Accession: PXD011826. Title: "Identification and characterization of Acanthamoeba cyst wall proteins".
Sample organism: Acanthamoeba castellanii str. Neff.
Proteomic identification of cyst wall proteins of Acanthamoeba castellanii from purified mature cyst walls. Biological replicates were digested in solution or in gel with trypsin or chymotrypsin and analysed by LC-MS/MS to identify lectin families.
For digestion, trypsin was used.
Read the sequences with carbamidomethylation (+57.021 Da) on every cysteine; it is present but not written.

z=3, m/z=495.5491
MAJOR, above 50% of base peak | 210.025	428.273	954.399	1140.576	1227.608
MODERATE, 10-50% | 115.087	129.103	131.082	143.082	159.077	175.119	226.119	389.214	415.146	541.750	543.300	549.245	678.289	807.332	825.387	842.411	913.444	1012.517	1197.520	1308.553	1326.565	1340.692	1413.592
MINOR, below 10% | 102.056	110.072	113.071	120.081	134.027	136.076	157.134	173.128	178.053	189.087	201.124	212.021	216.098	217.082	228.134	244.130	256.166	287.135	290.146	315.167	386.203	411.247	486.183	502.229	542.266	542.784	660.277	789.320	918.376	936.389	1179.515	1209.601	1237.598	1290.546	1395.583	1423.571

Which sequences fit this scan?
ASEDKFEECVDR [high]

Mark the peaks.
ion	m/z
y(1)	175.119
y(2)	290.146
y(3)	389.214
y(4)	549.245
y(5)	678.289
y(6)	807.332
y(7)	954.399
y(8)++	541.750
y(9)	1197.520
y(10)	1326.565
y(11)	1413.592
b(2)	159.077
b(8)	936.389
y(5)-H2O	660.277
y(6)-H2O	789.320
y(9)-H2O	1179.515
y(10)-H2O	1308.553
y(11)-H2O	1395.583
b(8)-H2O	918.376
a(2)	131.082
immonium E	102.056
immonium F	120.081
Likely also present: AALSGAVAPSDDPRR/3 at m/z 494.93, with b(2) 143.082, b(3) 256.166, y(3) 428.273, y(4) 543.300, y(7) 842.411, y(8) 913.444, y(9) 1012.517, y(11) 1140.576, y(12) 1227.608, y(13) 1340.692